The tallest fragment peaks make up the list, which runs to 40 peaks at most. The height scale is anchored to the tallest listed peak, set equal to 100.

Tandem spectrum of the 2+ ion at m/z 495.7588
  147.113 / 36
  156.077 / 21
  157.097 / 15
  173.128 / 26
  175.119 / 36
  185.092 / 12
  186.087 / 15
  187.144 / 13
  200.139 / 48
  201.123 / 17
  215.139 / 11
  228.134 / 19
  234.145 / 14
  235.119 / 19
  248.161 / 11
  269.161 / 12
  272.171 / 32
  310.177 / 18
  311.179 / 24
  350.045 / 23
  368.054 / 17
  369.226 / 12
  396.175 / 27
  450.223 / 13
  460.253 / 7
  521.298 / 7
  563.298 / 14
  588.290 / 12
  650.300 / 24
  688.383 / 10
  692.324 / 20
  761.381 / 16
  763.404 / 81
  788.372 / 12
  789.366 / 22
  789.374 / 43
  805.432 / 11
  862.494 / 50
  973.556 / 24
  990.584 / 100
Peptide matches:
1) GQELLSDTK - favoured, 75%
Marked peaks:
m/z 147.113: y1
m/z 248.161: y2
m/z 450.223: y4
m/z 563.298: y5
m/z 805.432: y7
m/z 186.087: b2

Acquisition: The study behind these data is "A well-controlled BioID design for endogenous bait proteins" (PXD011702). Sample source (organism): Homo sapiens. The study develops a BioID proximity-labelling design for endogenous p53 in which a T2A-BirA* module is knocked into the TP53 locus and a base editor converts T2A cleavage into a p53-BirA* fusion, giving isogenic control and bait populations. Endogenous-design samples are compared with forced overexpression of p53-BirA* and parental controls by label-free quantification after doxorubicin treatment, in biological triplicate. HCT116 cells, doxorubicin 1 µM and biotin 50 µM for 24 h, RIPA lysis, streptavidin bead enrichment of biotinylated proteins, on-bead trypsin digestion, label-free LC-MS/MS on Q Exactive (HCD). Conditions of this sample: strain: HCT116; material: cells; treatment: doxorubicin and biotin; dose: doxorubicin 1 µM; biotin 50 µM; time: 24 h; medium: McCoy's 5A with dialyzed FBS; extract: streptavidin enrichment of biotinylated proteins. The peptides result from digestion with trypsin. Tandem mass spectra were obtained on Q Exactive. Fragment m/z values are singly charged equivalents where a charge could be assigned, and as recorded otherwise.